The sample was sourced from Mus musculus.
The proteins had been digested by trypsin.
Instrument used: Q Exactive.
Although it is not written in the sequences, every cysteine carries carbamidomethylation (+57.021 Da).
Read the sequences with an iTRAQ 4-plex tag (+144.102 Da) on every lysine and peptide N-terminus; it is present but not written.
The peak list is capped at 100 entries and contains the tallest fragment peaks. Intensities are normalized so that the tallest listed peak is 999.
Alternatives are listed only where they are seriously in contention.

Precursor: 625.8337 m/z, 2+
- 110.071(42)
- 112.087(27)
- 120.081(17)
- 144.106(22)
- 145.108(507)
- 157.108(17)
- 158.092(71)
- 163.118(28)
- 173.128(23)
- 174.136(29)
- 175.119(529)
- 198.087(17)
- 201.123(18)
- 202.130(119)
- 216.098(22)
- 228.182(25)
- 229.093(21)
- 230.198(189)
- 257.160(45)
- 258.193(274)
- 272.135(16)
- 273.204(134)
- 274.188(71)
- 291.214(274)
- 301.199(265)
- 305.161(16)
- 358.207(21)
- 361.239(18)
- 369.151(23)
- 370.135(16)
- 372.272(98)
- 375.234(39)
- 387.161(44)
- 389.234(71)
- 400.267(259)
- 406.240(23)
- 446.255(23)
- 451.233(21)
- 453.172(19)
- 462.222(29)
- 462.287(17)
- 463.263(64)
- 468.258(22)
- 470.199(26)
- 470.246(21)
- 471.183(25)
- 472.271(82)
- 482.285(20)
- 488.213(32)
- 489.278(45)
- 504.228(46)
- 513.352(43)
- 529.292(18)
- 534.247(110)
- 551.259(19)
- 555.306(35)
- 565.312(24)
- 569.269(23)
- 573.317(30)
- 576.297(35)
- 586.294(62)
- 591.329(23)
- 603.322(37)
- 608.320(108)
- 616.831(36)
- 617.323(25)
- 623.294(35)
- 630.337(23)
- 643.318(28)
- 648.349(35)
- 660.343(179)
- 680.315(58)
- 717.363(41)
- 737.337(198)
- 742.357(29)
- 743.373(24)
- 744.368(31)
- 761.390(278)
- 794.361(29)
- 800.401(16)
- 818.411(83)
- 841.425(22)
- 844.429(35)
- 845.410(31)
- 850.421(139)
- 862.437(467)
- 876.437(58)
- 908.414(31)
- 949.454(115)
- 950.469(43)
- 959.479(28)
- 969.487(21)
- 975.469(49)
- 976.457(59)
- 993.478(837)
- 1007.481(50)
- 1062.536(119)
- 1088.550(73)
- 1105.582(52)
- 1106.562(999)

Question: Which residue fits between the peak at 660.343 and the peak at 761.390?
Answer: A gap of 101.047 fits threonine (T), residue mass 101.048.

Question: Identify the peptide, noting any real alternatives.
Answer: LMTTGNNTVR
Confidence: 0.99
Lower-ranked matches: n/a

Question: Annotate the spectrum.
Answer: 175.119 -> y1, 274.188 -> y2, 375.234 -> y3, 489.278 -> y4, 603.322 -> y5, 660.343 -> y6, 761.390 -> y7, 862.437 -> y8, 993.478 -> y9, 258.193 -> b1, 389.234 -> b2, 591.329 -> b4, 648.349 -> b5, 876.437 -> b7, 157.108 -> y1-H2O, 158.092 -> y1-NH3, 257.160 -> y2-NH3, 358.207 -> y3-NH3, 586.294 -> y5-NH3, 643.318 -> y6-NH3, 743.373 -> y7-H2O, 744.368 -> y7-NH3, 844.429 -> y8-H2O, 845.410 -> y8-NH3, 975.469 -> y9-H2O, 976.457 -> y9-NH3, 472.271 -> b3-H2O, 573.317 -> b4-H2O, 630.337 -> b5-H2O, 959.479 -> b8-H2O, 230.198 -> a1, 361.239 -> a2, 462.287 -> a3, 616.831 -> precursor-H2O++, 617.323 -> precursor-NH3++, 173.128 -> internal-TV-CO, 198.087 -> internal-NT-H2O, 201.123 -> internal-TV, 216.098 -> internal-NT, 229.093 -> internal-NN, 387.161 -> internal-TGNN, 112.087 -> immonium R-NH3, 145.108 -> tag ion